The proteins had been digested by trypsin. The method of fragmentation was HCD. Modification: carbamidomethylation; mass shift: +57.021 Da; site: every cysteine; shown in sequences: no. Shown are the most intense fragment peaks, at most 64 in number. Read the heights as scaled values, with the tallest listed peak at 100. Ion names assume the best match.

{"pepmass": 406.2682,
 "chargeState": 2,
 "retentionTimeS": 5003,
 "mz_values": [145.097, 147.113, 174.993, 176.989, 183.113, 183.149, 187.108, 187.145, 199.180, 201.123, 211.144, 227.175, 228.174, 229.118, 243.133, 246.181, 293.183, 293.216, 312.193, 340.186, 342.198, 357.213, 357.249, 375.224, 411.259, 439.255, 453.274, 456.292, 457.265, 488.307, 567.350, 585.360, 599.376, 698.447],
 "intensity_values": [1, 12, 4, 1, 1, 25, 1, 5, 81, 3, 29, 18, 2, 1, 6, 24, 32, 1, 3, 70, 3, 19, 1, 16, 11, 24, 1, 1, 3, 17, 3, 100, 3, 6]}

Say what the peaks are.
147.113 → y1 +K
246.181 → y2 +V
375.224 → y3 +E
488.307 → y4 +L
585.360 → y5 +P
293.183 → y5^2
698.447 → y6 +L
227.175 → b2 +IL
357.213 → y3-H2O
567.350 → y5-H2O
199.180 → a2
183.149 → int(LP-CO)
201.123 → int(EV-CO)
211.144 → int(LP)
229.118 → int(EV)
243.133 → int(LE)
340.186 → int(PLE)
439.255 → int(PLEV)
453.274 → int(LPLE)

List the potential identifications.
ILPLEVK (prob. 0.95)

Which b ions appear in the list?
b2.

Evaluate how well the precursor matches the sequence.
By calculation the m/z is 406.2680, which means an error of +0.4 ppm.

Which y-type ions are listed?
y1, y2, y3, y4, y5 and y6.